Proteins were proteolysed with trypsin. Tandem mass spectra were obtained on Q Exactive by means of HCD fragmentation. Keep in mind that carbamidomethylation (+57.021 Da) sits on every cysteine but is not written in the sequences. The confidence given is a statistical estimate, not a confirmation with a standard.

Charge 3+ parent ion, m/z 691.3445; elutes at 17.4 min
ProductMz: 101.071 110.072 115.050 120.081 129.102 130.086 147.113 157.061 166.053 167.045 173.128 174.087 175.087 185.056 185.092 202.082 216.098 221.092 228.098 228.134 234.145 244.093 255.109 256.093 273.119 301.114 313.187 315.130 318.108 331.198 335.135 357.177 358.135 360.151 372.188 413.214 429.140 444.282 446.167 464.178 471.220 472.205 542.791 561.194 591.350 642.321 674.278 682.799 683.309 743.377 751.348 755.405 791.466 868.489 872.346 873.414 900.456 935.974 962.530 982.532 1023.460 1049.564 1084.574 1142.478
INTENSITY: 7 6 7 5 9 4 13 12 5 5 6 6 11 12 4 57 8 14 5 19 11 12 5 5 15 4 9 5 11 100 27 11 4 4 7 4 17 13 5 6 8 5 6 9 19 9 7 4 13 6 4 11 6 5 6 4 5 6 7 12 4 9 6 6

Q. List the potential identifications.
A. SNASQVHNNASGNTVFIPSK
Estimated probability: 99%

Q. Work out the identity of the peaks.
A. 101.071 = Q immonium, 110.072 = H immonium, 120.081 = F immonium, 129.102 = y1-H2O, 130.086 = y1-NH3, 147.113 = y1, 174.087 = a2, 185.056 = b2-NH3, 185.092 = internal-PS, 202.082 = b2, 216.098 = internal-SQ, 228.134 = internal-QV, 234.145 = y2, 255.109 = b3-H2O, 256.093 = b3-NH3, 273.119 = b3, 313.187 = y3-H2O, 331.198 = y3, 360.151 = b4, 372.188 = internal-GNTV, 444.282 = y4, 591.350 = y5, 682.799 = b14-H2O++, 743.377 = y14++, 791.466 = y7, 900.456 = y17++, 935.974 = y18++, 962.530 = y9, 1023.460 = b10, 1049.564 = y10